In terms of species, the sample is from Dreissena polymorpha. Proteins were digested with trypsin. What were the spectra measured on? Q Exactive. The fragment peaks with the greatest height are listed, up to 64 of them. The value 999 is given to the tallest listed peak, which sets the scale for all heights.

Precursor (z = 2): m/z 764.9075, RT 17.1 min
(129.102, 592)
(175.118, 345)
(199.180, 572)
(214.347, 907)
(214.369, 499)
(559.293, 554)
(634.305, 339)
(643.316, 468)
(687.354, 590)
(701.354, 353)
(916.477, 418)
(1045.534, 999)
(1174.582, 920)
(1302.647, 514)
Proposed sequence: LLQEETKQQQQR
Assignment confidence: high, 99%
Other candidates: -
Mods: none; Intensity explained: 61%; Backbone bonds with an ion: 6 of 11; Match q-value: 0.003; Protein: AAA+ ATPase domain-containing protein (DPMN_129490, A0A9D4JYB0); Protein's organism: Dreissena polymorpha; Measured neutral mass: 1527.800 Da; Order not shown by the fragments: E5-K7
Interpreted peaks: 175.118 [y(1)], 559.293 [y(4)], 687.354 [y(5)], 1045.534 [y(8)], 1174.582 [y(9)], 1302.647 [y(10)], 643.316 [y(10)-NH3(2+)], 199.180 [a(2)]